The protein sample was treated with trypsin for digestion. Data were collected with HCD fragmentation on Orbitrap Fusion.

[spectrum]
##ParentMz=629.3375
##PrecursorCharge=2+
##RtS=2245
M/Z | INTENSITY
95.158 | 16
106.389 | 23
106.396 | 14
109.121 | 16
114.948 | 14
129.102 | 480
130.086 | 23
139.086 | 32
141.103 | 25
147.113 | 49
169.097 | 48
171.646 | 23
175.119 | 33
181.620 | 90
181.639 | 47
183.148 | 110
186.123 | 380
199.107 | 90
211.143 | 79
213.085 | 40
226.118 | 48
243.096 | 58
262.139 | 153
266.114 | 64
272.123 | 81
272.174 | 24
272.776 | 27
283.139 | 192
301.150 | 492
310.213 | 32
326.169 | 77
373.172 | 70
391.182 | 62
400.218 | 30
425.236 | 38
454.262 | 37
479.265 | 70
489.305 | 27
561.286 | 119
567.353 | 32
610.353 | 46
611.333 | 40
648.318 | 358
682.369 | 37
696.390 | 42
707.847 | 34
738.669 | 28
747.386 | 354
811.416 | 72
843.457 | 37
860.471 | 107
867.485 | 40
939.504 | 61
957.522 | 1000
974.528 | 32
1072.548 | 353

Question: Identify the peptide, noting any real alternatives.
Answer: GKDPIVSGIEDK
Chance of being right: 99%

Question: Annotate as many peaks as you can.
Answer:
y1-H2O 129.102
y1-NH3 130.086
y1 147.113
b2-NH3 169.097
internal PI-CO 183.148
b2 186.123
internal PI 211.143
internal DP 213.085
y2 262.139
b3-H2O 283.139
b3 301.150
internal PIV 310.213
internal DPI 326.169
y3-H2O 373.172
y3 391.182
internal DPIV 425.236
internal KDPI 454.262
y9++ 479.265
y5 561.286
b6 610.353
y6 648.318
y7 747.386
y8 860.471
b9 867.485
y9-H2O 939.504
y9 957.522
y10 1072.548